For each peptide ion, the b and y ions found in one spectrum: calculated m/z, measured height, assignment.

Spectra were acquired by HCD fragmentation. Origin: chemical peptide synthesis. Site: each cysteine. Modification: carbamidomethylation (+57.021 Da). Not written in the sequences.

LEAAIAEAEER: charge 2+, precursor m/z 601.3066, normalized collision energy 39
(175.119, 37) [y1];(243.134, 100) [b2];(304.162, 40) [y2];(314.171, 60) [b3];(385.208, 16) [b4];(433.204, 5) [y3];(504.241, 30) [y4];(633.284, 17) [y5]
(704.321, 59) [y6];(817.405, 28) [y7];(888.442, 19) [y8];(959.479, 36) [y9];(1088.522, 6) [y10]

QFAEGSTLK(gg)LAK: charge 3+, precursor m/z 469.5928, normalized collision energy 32
(147.113, 38) [y1];(218.150, 41) [y2];(276.134, 10) [b2];(287.190, 3) [y4^2+];(331.234, 48) [y3];(343.732, 6) [y5^2+];(347.171, 8) [b3];(394.255, 5) [y6^2+]
(437.771, 3) [y7^2+];(466.282, 4) [y8^2+];(476.214, 3) [b4];(530.803, 2) [y9^2+];(533.235, 4) [b5];(566.322, 2) [y10^2+];(573.372, 100) [y4];(620.267, 2) [b6]
(686.456, 46) [y5];(721.315, 2) [b7];(787.504, 19) [y6];(834.399, 4) [b8];(874.536, 8) [y7];(931.557, 19) [y8];(1060.600, 2) [y9]

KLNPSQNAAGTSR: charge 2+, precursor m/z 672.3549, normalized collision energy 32
(175.119, 3) [y1];(242.186, 8) [b2];(262.151, 3) [y2];(356.229, 23) [b3];(363.199, 1) [y3];(420.220, 8) [y4];(491.257, 10) [y5];(494.744, 22) [y10^2+]
(540.314, 1) [b5];(551.765, 17) [y11^2+];(562.294, 9) [y6];(668.373, 2) [b6];(676.337, 16) [y7];(804.396, 10) [y8];(891.428, 12) [y9];(924.490, 1) [b9]
(988.481, 100) [y10];(1102.524, 38) [y11];(1215.608, 17) [y12]

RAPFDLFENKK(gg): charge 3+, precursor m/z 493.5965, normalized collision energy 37
(228.146, 11) [b2];(261.156, 2) [y1];(294.150, 1) [b5^2+];(325.198, 2) [b3];(389.251, 9) [y2];(390.206, 1) [y5^2+];(472.267, 10) [b4];(503.294, 11) [y3]
(587.294, 100) [b5];(632.336, 14) [y4];(700.378, 24) [b6];(779.405, 13) [y5];(847.446, 3) [b7];(976.489, 1) [b8]